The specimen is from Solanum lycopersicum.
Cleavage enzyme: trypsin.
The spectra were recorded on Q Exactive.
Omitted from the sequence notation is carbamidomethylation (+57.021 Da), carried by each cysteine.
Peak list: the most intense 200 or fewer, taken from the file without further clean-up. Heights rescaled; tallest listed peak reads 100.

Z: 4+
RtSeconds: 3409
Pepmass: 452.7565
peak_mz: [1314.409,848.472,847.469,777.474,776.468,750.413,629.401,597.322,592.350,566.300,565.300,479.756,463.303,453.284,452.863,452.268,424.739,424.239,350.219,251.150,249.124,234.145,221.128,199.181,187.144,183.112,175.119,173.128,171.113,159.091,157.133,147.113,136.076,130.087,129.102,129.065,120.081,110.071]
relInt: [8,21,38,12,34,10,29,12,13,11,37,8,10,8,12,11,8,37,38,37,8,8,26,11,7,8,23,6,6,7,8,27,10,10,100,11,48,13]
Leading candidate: LHVIELGAQPGKPSFSK, very strong
Calculated monoisotopic mass: 1806.9992 Da
Matched intensity: 67%
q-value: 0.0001
Protein: Clathrin heavy chain (A0A3Q7GJG3)
Protein positions: 242-258
Species: Solanum lycopersicum
Measured neutral mass: 1806.997 Da
Residues the ladder does not order: L1-H2, L6-Q9, G11-K12, P13-F15
Peaks accounted for:
147.11 y(1)
234.15 y(2)
565.30 y(5)
750.41 y(7)
847.47 y(8)
424.24 y(8) 2+
251.15 b(2)
350.22 b(3)
463.30 b(4)
592.35 b(5)
129.10 y(1)-H2O
130.09 y(1)-NH3
479.76 y(9)-NH3 2+
129.07 internal GA
171.11 internal LG
110.07 H immonium
120.08 F immonium
424.74 y(8) 2+ iso1
566.30 y(5) iso1
848.47 y(8) iso1